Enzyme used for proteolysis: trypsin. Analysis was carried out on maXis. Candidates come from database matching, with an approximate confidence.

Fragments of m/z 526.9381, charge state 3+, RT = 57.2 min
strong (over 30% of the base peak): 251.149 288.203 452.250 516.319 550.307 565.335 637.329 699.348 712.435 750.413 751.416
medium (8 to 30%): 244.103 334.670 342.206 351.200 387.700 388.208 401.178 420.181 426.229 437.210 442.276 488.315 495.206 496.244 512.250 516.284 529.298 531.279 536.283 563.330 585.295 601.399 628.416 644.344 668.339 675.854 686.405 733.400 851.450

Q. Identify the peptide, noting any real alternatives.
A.
#1 LHLGDYEWLTFGK [0.99]

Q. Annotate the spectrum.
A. y3 (351.20) | y4 (452.25) | y5 (565.34) | y6 (751.42) | b2 (251.15) | b5 (536.28) | b6 (699.35) | y6-H2O (733.40)

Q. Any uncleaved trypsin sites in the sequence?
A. Missed sites: 0.

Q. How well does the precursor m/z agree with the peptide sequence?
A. The theoretical value, m/z 526.9366, yields a relative error of +2.9 ppm.

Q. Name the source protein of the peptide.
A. Long chain acyl-CoA synthetase 9, chloroplastic (LACS9, Q9CAP8), residues 99 to 111 (not unique: other genes encoding it, 1).

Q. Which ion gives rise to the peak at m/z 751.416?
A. It is y6 at m/z 751.416: the last 6 residues (WLTFGK), charge 1+.